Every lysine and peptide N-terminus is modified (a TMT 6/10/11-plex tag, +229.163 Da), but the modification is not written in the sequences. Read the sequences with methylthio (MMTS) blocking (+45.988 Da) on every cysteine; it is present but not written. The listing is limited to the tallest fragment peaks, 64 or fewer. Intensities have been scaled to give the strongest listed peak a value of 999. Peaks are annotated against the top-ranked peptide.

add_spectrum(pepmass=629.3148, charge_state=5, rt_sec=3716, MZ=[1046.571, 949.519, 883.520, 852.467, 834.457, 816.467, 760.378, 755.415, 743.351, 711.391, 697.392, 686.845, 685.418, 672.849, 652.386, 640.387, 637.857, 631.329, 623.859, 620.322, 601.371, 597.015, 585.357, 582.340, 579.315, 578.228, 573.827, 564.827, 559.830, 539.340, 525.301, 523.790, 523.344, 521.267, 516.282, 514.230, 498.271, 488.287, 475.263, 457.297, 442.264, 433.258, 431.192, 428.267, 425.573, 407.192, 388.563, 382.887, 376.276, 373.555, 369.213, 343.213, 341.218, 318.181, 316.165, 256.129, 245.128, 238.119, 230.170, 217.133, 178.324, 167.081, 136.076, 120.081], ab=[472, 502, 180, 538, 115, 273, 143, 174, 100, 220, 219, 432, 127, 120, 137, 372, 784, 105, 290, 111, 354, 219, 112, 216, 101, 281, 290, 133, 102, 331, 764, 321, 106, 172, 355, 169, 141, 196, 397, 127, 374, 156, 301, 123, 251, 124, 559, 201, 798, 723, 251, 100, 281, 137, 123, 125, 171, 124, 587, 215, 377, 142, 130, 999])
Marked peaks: [(120.081, "imm F"), (136.076, "imm Y"), (217.133, "FP-CO internal"), (230.170, "intact tag"), (245.128, "FP internal"), (316.165, "PFA internal"), (343.213, "b4²⁺"), (376.276, "y1"), (407.192, "PPPD internal"), (431.192, "PFAD internal"), (433.258, "b6-H2O²⁺"), (442.264, "b6²⁺"), (475.263, "y6²⁺"), (523.790, "y7²⁺"), (525.301, "b8-H3PO4²⁺"), (539.340, "y2"), (573.827, "b9-H3PO4²⁺"), (578.228, "PFADM[+15.9949] internal"), (637.857, "b10-H3PO4²⁺"), (640.387, "y3"), (685.418, "b4"), (686.845, "b10²⁺"), (711.391, "b11-H3PO4²⁺"), (755.415, "y4"), (760.378, "b11²⁺"), (834.457, "y5-H2O"), (852.467, "y5"), (883.520, "b6"), (949.519, "y6"), (1046.571, "y7")]
Peptide candidates:
1. VRAEPTPS[+79.9663]PQFPFADM[+15.9949]PPPDTYK (95%)
Formula: C135[13C]8H215N30[15N]2O43PS
Bonds covered: 11 of 22
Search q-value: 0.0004
Protein match: Titin (Ttn, A2ASS6)
Residues: 872-894
Organism: Mus musculus
Order not fixed by the main ion series: V1-E4, P5-T6, P7-Q10, P12-M16

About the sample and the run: Sample species: Mus musculus. Experimental condition: strain: C57BL/6J; material: quadriceps muscle; extract: TiO2 phosphopeptide enrichment (acetyl-lysine flow-through); sex: male; mixed groups: young, aged, aged + Corylin, pooled reference. The digest was prepared with trypsin. Data acquired on Orbitrap Fusion Lumos.